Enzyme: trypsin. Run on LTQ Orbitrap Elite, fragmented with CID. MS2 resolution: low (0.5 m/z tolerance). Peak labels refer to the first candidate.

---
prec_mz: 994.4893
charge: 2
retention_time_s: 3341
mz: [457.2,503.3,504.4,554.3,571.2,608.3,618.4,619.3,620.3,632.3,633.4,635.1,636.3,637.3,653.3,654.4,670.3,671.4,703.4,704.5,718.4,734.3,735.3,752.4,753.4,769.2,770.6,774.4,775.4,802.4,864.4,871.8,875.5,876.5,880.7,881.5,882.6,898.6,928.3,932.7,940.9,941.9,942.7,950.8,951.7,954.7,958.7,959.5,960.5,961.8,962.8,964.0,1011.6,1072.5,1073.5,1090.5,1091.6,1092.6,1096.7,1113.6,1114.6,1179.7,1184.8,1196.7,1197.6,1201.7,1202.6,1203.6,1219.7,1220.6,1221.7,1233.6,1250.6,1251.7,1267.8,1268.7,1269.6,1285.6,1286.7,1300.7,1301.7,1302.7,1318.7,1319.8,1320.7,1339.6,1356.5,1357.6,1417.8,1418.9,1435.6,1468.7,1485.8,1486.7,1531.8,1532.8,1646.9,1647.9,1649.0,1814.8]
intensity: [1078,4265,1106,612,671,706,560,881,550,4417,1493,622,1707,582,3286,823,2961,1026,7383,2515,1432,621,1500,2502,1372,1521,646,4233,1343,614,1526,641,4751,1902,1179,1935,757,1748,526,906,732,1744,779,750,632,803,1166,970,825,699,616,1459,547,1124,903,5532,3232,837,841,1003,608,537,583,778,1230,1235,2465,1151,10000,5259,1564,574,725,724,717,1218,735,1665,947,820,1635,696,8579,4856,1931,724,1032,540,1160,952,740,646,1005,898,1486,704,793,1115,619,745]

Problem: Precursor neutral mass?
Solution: The expression (m/z − 1.00728) × 2 evaluates to 1986.964 Da.

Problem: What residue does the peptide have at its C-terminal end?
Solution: The residue is arginine (R).

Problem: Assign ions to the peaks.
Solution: 503.3 -> y4 | 632.3 -> y5 +E | 703.4 -> y6 +A | 774.4 -> y7 +A | 875.5 -> y8 +T | 1090.5 -> y10 +NT | 1219.7 -> y11 +E | 1318.7 -> y12 +V | 1417.8 -> y13 +V | 1531.8 -> y14 +N | 1646.9 -> y15 +D | 880.7 -> y16++ +L | 457.2 -> b4 | 571.2 -> b5 +N | 670.3 -> b6 +V | 898.6 -> b8 +VE | 1113.6 -> b10 +NT | 1285.6 -> b12 +TA | 1356.5 -> b13 +A | 1485.8 -> b14 +E | 1072.5 -> y10-H2O | 1301.7 -> y12-NH3 | 554.3 -> b5-NH3 | 653.3 -> b6-NH3 | 752.4 -> b7-NH3 | 881.5 -> b8-NH3 | 1196.7 -> b11-H2O | 1197.6 -> b11-NH3 | 1339.6 -> b13-NH3 | 1468.7 -> b14-NH3 | 504.4 -> y4 M+1 | 633.4 -> y5 M+1 | 654.4 -> b6-NH3 M+1 | 671.4 -> b6 M+1 | 704.5 -> y6 M+1 | 753.4 -> b7-NH3 M+1 | 775.4 -> y7 M+1 | 876.5 -> y8 M+1 | 882.6 -> b8-NH3 M+1 | 1091.6 -> y10 M+1 | 1114.6 -> b10 M+1 | 1220.6 -> y11 M+1 | 1286.7 -> b12 M+1 | 1302.7 -> y12-NH3 M+1 | 1319.8 -> y12 M+1 | 1357.6 -> b13 M+1 | 1418.9 -> y13 M+1 | 1486.7 -> b14 M+1 | 1532.8 -> y14 M+1

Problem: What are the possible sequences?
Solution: NNLDNVVENTTAAESQIR (0.99)